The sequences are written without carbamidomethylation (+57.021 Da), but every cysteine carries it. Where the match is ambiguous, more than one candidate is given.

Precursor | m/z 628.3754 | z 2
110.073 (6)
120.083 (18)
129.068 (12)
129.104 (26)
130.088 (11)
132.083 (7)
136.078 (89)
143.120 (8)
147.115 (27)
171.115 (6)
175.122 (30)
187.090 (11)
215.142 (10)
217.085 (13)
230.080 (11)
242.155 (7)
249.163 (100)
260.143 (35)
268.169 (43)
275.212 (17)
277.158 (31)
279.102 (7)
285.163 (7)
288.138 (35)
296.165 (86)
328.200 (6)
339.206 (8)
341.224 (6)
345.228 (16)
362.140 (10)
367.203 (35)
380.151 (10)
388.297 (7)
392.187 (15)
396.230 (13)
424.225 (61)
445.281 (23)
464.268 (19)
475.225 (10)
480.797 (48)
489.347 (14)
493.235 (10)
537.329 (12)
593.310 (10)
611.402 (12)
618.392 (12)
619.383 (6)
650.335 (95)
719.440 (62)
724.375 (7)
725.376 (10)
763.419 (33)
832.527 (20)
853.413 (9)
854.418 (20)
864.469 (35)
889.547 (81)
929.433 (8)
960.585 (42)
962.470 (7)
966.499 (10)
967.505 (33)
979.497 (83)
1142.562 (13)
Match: [-18.0106]-EAIAGLTETLKK, moderate, 75%
Ions assigned: 129.10 [y1-H2O] | 130.09 [y1-NH3] | 147.12 [y1] | 242.16 [internal IAG] | 268.17 [a3] | 275.21 [y2] | 296.17 [b3] | 339.21 [a4] | 367.20 [b4] | 388.30 [y3] | 396.23 [a5] | 424.23 [b5] | 445.28 [y8++] | 480.80 [y9++] | 489.35 [y4] | 618.39 [y5] | 719.44 [y6] | 832.53 [y7] | 889.55 [y8] | 960.59 [y9]

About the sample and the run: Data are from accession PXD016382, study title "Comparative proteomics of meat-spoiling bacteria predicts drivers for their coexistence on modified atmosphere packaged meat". Recorded for this sample: material: bacterial cells; medium: meat simulation medium; time: exponential growth phase. Protease for the digest: trypsin. Run on Q Exactive HF-X, fragmented with HCD.